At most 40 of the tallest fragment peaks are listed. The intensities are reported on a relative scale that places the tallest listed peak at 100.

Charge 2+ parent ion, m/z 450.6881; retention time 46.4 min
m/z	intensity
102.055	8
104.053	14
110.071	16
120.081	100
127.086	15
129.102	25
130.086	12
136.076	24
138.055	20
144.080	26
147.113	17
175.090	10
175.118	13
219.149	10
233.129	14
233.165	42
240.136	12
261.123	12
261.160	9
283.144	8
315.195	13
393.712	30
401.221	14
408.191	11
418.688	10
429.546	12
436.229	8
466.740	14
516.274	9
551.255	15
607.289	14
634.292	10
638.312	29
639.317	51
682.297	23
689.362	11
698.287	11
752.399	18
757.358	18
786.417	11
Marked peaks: 104.053 (imm. M) | 120.081 (imm. F) | 175.090 (a2) | 175.118 (y1) | 418.688 (precursor-CH4SO²⁺) | 436.229 (y3) | 551.255 (y4) | 634.292 (y5-CH4SO) | 698.287 (y5)
Interpretation: AMM(ox)DNFR 55%; AM(ox)MDNFR 45%
These differ only in where the modification sits.

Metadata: The enzyme used for digestion was trypsin. Fragment spectra were generated by HCD and measured on Orbitrap Exploris 480.